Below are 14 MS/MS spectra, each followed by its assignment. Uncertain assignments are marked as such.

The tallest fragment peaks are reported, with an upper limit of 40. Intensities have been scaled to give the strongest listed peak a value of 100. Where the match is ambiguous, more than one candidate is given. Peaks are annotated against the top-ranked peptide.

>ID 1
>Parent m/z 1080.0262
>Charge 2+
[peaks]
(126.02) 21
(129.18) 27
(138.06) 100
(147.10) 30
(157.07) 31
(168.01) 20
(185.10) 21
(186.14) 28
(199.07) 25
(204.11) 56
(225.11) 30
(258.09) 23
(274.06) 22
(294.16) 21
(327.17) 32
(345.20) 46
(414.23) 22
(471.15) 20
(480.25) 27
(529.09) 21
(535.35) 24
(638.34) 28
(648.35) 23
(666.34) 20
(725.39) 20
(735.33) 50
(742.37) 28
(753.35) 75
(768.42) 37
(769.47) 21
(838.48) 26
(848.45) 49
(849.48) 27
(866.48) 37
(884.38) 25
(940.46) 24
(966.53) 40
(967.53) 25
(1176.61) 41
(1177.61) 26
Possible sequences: no reliable match

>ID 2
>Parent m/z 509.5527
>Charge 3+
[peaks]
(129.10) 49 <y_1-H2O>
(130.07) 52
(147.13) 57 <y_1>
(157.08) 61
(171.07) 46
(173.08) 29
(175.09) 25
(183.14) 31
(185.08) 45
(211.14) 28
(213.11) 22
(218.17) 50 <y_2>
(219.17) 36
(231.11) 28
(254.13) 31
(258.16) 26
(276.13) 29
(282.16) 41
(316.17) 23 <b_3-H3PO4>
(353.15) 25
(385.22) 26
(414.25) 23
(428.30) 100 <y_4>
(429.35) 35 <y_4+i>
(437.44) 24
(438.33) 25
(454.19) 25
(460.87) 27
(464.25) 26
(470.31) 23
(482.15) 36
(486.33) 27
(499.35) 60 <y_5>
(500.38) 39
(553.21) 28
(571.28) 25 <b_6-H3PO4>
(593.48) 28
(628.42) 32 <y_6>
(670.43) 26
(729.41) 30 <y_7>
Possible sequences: {"DMS[Phospho]PSAETEAPLAK": "90%", "DMSPS[Phospho]AETEAPLAK": "5%"}
Positional isomers that this scan does not fully resolve.
Monoisotopic mass: 1525.6371 Da | Explained intensity: 33% | Order taken from the database: D1-E7, P11-L12

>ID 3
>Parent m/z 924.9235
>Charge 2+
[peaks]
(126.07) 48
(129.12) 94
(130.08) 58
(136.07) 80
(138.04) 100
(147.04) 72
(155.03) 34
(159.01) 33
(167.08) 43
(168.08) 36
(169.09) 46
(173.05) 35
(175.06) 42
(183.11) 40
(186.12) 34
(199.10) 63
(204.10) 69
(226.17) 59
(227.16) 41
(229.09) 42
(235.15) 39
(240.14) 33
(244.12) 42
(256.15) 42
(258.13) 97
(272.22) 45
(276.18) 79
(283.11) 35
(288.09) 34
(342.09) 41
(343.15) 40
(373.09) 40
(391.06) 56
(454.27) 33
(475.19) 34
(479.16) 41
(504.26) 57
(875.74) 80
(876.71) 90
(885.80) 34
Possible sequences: not identified

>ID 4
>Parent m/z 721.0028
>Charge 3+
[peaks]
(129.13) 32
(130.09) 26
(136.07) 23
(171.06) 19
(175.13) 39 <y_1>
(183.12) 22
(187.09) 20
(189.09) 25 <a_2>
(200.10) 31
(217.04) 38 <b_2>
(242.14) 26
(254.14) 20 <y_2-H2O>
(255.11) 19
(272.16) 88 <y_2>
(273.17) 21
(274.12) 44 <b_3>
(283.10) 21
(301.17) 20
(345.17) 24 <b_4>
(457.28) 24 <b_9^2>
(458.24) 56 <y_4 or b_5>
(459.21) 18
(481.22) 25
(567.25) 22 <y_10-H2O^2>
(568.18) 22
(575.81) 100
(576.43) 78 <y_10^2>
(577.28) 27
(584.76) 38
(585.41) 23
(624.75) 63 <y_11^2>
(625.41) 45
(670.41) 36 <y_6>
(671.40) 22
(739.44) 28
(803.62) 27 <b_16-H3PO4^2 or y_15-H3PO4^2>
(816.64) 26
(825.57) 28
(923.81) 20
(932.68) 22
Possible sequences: {"SEGALQVLDPGSRT[Phospho]PDGEPR": "80%", "SEGALQVLDPGS[Phospho]RTPDGEPR": "20%"}
Positional isomers that this scan does not fully resolve.

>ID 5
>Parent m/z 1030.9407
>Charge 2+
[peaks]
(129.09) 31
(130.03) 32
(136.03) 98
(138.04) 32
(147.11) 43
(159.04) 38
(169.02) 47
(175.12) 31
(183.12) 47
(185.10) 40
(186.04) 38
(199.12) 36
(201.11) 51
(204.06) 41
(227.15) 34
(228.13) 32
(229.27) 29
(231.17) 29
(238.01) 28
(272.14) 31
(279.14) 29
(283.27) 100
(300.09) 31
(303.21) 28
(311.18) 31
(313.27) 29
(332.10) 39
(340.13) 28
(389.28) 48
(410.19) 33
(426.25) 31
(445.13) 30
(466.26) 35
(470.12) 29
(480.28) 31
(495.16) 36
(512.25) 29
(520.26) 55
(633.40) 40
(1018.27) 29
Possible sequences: unidentified

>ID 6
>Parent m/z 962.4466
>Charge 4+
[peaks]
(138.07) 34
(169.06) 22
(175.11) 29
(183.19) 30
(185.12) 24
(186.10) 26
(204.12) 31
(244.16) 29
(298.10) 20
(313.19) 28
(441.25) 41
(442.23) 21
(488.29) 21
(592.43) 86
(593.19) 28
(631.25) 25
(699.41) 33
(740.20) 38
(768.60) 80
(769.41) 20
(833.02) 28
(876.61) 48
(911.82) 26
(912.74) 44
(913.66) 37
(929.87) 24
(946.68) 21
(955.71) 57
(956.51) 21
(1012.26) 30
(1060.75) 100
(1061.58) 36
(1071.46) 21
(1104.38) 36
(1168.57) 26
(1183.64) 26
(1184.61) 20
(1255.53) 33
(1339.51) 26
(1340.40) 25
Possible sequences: no confident match

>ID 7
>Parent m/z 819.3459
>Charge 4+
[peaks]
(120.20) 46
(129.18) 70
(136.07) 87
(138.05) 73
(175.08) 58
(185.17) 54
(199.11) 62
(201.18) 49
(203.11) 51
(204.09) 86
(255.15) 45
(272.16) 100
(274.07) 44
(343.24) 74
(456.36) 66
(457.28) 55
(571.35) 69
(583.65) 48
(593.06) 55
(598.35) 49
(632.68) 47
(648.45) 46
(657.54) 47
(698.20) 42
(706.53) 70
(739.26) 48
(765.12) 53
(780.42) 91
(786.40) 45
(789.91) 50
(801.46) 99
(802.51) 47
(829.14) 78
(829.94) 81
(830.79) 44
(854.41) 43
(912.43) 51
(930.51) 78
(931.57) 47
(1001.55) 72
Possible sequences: none found

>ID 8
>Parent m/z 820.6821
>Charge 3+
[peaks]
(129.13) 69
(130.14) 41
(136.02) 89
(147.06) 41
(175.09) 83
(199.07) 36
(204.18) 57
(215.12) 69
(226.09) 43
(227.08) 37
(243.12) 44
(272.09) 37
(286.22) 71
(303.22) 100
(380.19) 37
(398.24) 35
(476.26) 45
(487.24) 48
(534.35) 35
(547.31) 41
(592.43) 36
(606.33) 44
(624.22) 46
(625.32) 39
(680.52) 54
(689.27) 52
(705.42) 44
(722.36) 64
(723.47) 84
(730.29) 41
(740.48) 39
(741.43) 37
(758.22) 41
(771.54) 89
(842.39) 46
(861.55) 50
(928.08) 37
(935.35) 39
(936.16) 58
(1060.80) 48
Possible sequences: unidentified

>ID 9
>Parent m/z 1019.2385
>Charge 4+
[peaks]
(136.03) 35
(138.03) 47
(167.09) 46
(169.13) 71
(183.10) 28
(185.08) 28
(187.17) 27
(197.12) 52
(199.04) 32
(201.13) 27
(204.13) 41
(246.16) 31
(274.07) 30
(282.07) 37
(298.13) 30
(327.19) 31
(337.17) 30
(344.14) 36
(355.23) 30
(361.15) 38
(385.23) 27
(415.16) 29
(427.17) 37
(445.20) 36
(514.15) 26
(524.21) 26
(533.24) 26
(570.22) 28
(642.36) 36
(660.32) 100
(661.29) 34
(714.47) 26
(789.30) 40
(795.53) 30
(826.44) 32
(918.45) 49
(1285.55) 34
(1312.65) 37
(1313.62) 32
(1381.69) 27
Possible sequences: no reliable match

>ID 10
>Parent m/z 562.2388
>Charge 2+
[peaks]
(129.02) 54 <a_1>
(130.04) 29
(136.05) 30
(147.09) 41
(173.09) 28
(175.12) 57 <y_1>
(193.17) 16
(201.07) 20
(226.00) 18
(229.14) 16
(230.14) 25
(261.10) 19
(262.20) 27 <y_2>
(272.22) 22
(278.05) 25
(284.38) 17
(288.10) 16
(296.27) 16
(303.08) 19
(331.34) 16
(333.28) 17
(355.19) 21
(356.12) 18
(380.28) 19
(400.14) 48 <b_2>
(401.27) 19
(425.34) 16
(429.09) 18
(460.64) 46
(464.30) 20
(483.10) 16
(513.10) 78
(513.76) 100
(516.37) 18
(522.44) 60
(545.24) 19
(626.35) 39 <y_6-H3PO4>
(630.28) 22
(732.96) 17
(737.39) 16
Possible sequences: {"RY[Phospho]LPAT[Phospho]SR": "75%", "RY[Phospho]LPATS[Phospho]R": "25%"}
Positional isomers that this scan does not fully resolve.

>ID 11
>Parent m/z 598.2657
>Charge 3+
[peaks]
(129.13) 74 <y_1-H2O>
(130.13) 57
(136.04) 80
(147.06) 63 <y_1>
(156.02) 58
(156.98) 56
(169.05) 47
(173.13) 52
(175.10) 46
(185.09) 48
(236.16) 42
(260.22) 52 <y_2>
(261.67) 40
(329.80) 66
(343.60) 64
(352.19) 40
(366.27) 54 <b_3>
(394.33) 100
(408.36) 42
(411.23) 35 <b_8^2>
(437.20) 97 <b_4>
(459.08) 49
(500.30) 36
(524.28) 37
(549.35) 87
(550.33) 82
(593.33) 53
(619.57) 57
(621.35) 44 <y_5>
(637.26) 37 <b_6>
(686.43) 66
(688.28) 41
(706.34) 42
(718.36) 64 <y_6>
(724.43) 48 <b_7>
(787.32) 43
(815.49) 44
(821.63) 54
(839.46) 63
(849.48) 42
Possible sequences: {"LDHALSSPSS[Phospho]PCEEIK": "85%", "LDHALSSPS[Phospho]SPCEEIK": "10%"}
Positional isomers that this scan does not fully resolve.
Monoisotopic mass: 1791.7750 Da | Explained intensity: 26% | Order taken from the database: L1-H3, L5-S6, S9-S10, C12-E14

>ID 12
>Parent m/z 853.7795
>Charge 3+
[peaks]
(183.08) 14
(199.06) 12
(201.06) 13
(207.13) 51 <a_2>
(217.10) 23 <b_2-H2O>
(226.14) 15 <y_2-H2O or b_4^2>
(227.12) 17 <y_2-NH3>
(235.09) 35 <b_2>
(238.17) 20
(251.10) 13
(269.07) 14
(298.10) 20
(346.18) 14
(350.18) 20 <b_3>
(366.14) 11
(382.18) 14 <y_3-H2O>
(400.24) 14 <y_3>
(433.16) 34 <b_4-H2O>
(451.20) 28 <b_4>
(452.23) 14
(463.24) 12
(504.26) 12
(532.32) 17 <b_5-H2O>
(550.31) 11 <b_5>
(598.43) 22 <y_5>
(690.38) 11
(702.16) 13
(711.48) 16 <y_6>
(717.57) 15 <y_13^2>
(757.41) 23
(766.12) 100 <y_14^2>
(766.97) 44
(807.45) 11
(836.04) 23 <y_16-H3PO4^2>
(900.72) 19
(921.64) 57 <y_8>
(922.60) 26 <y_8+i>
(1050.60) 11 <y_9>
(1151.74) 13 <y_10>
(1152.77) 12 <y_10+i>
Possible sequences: {"SFDTVIGAGT[Phospho]PPGQTEPLLVVRPK": "99%"}
Monoisotopic mass: 2558.3146 Da | Explained intensity: 66% | Order taken from the database: S1-F2, I6-T10, P12-Q14, P17-L18, R22-K24

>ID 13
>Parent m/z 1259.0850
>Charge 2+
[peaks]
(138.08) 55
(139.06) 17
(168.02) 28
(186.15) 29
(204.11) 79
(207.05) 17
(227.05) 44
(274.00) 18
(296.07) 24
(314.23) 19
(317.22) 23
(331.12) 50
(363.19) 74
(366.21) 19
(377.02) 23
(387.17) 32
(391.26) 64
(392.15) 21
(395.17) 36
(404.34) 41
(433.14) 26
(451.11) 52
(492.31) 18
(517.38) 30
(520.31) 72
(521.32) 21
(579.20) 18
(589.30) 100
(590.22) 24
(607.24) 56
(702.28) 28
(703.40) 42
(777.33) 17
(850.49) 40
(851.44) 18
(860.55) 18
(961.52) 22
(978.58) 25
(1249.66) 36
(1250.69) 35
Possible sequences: unidentified

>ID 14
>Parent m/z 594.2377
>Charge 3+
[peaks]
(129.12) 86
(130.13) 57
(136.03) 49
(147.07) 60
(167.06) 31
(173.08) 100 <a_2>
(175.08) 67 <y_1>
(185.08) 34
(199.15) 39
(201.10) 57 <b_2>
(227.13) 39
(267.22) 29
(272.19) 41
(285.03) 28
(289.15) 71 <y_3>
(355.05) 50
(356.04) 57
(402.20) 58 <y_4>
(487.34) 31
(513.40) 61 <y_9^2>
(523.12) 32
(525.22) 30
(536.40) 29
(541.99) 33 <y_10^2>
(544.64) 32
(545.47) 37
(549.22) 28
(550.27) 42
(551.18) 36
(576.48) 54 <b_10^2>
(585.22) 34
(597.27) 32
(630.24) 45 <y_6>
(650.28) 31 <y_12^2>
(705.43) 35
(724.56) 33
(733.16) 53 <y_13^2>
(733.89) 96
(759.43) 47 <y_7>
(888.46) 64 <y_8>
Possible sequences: {"AEDS[Phospho]SEGHEEEVLGGR": "65%", "AEDSS[Phospho]EGHEEEVLGGR": "35%"}
Positional isomers that this scan does not fully resolve.

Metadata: organism=Mus musculus. Instrument: Orbitrap Fusion Lumos. Fragments were measured at unit resolution, so match them within 0.5 m/z.